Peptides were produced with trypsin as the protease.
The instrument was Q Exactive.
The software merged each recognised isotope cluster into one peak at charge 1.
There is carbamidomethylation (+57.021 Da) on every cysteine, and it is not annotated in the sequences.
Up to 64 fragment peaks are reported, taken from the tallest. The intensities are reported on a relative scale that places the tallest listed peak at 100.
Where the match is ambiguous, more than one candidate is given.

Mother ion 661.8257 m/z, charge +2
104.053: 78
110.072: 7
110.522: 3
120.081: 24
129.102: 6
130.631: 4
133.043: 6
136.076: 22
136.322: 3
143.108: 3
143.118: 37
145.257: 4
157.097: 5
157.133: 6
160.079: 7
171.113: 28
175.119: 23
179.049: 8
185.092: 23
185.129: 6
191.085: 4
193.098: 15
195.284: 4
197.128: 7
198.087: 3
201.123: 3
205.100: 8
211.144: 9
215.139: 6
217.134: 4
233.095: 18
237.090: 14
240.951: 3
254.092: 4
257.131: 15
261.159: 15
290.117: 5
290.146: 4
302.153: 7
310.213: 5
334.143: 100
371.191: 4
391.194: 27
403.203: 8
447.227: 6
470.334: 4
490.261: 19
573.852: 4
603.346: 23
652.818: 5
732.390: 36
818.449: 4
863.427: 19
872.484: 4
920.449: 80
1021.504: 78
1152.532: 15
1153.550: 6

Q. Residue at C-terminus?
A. That is arginine (R).

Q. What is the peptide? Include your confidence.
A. GLMTGMELVTDR
Conf.: very high

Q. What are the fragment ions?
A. 175.119 [y1] | 290.146 [y2] | 391.194 [y3] | 490.261 [y4] | 603.346 [y5] | 732.390 [y6] | 863.427 [y7] | 920.449 [y8] | 1021.504 [y9] | 1152.532 [y10] | 171.113 [b2] | 302.153 [b3] | 403.203 [b4] | 143.118 [a2] | 652.818 [precursor-H2O 2+] | 201.123 [VT internal] | 205.100 [MT-CO internal] | 233.095 [MT internal] | 290.117 [MTG internal] | 104.053 [immonium M]

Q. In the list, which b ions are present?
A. b2, b3 and b4.

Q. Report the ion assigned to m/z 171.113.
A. m/z 171.113 is labelled b2, which refers to the first 2 residues (GL), charge 1+.

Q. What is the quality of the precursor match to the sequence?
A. The m/z calculates to 661.8258, so the error is -0.1 ppm.

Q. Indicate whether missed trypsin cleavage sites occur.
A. The peptide contains none.